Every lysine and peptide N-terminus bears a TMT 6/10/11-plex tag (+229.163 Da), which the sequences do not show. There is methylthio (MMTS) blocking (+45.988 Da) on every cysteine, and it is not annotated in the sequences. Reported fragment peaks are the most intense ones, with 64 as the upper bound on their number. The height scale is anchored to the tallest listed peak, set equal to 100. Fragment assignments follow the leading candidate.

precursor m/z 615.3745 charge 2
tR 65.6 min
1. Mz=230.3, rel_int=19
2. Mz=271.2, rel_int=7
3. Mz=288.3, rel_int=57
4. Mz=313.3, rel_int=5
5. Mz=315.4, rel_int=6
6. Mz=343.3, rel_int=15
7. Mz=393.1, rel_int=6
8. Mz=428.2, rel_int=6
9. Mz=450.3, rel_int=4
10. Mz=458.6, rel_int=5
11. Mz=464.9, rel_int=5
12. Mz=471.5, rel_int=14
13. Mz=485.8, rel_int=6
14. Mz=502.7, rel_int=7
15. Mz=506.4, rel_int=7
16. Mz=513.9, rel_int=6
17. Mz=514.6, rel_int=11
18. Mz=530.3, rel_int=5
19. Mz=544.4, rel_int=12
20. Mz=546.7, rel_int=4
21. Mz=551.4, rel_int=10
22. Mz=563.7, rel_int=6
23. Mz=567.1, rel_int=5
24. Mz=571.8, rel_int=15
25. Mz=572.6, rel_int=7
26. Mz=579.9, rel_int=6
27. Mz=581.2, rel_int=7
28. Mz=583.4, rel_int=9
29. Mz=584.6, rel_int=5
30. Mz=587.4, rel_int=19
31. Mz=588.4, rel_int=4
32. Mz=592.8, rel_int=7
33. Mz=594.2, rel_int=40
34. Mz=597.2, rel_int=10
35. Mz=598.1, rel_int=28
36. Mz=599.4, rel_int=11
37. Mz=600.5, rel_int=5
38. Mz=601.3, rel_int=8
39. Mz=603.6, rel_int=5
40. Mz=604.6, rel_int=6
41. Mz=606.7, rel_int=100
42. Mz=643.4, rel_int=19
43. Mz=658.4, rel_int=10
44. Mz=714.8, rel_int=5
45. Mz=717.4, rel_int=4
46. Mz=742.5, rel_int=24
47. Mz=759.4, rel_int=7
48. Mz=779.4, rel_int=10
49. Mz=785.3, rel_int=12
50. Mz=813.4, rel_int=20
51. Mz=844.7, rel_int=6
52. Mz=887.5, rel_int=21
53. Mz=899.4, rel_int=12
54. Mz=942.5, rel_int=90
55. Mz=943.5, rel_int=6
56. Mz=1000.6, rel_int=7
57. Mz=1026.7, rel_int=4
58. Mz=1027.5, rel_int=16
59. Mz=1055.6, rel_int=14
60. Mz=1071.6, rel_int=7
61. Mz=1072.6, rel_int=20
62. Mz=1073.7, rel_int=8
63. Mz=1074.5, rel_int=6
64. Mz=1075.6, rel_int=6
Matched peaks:
288.3,y2+ +LR
587.4,y5+ +VAE
658.4,y6+ +A
759.4,y7+ +T
887.5,y8+ +Q
343.3,b1+ +L
471.5,b2+ +Q
643.4,b4+ +TA
742.5,b5+ +V
813.4,b6+ +A
942.5,b7+ +E
1055.6,b8+ +L
271.2,y2-NH3+
315.4,a1+
544.4,a3+
606.7,parent-H2O++
588.4,y5+ M+1
943.5,b7+ M+1
Peptide: LQTAVAELR (confidence 99%)
Chemical formula: C51[13C]4H97N14[15N]O16
Theoretical neutral mass: 1228.7342 Da
Mass error: +0.2 ppm
Matched intensity: 52%
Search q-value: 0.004
Taxon: Homo sapiens
Order not fixed by the main ion series: none

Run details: Biological source: Homo sapiens. The peptides come from proteins digested with trypsin. Setup: Orbitrap Fusion Lumos, CID. Fragment masses are of low resolution, good to about 0.5 m/z.